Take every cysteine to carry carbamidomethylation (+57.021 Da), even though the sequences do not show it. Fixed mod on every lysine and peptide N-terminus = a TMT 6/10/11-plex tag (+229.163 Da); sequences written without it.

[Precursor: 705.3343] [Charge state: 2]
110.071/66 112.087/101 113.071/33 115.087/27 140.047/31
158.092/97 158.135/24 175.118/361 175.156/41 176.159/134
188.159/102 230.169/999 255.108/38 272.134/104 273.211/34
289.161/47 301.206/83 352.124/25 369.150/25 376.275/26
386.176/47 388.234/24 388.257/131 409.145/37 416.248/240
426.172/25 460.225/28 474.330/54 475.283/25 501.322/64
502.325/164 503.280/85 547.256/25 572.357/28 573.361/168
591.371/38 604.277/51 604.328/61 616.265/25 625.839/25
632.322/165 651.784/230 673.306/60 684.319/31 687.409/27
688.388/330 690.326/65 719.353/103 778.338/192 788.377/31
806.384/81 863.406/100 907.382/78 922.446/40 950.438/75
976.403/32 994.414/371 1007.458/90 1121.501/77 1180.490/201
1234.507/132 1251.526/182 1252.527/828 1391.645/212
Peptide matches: {"WSESSGSGNNR": "99%"}
PTMs: only the fixed ones; Precursor error: +0.5 ppm; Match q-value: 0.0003; Residues the ladder does not order: none
Identified fragments: Imm-R-NH3 (112.09); y1-NH3 (158.09); y1 (175.12); whole tag (230.17); y2-NH3 (272.13); y2 (289.16); y3-NH3 (386.18); a1 (388.26); b1 (416.25); y4 (460.23); a2 (475.28); b2 (503.28); y5 (547.26); y6 (604.28); a3 (604.33); b3 (632.32); b4 (719.35); y8 (778.34); b5-H2O (788.38); b5 (806.38); b6 (863.41); y9 (907.38); a7 (922.45); b7 (950.44); y10-H2O (976.40); y10 (994.41); b8 (1007.46); b9 (1121.50)

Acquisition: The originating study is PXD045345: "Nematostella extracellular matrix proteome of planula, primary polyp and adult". Organism(s): Nematostella vectensis. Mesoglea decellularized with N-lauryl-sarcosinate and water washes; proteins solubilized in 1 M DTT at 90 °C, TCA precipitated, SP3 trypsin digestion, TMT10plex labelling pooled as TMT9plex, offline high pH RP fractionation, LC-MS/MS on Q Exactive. The digestion used trypsin. The measurements were made on Q Exactive.